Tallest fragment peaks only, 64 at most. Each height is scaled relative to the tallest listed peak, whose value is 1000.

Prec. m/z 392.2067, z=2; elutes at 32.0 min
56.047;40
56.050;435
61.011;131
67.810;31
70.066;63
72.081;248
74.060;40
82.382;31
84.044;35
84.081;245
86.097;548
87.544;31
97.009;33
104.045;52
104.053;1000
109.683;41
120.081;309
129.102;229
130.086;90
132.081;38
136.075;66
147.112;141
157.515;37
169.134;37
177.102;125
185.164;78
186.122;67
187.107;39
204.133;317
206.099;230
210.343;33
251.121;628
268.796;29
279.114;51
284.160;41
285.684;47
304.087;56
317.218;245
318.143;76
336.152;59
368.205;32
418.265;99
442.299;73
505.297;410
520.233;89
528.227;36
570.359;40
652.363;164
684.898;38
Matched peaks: 74.060 imm(T), 84.081 imm(K-NH3), 86.097 imm(L/I), 104.053 imm(M), 120.081 imm(F), 129.102 y1-H2O, 130.086 y1-NH3, 147.112 y1, 186.122 y2-H2O, 187.107 y2-NH3, 204.133 y2, 251.121 a2, 279.114 b2, 317.218 y3, 318.143 internal FST-H2O, 336.152 internal FST, 418.265 y4, 505.297 y5, 652.363 y6
Match: MFSTLGK
Probability: 0.99
PTMs: none
Elemental formula: C35H58N8O10S
Calculated monoisotopic mass: 782.3997 Da
Explained intensity: 67%
Cleavages seen: 6 of 6
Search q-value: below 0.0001

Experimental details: Sampled organism(s): Maribacter sp. MAR_2009_72. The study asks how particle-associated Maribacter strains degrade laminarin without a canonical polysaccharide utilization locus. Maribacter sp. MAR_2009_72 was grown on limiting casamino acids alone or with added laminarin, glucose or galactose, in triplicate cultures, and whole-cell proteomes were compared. Conditions of this sample: strain: MAR_2009_72 (DSM 29384); material: cells; medium: HaHa_100V with 0.3 g/L casamino acids; treatment: galactose; dose: 2 g/L; time: harvest at OD600 0.25. The protease here was trypsin. Instrument: Q Exactive HF (fragmentation by HCD).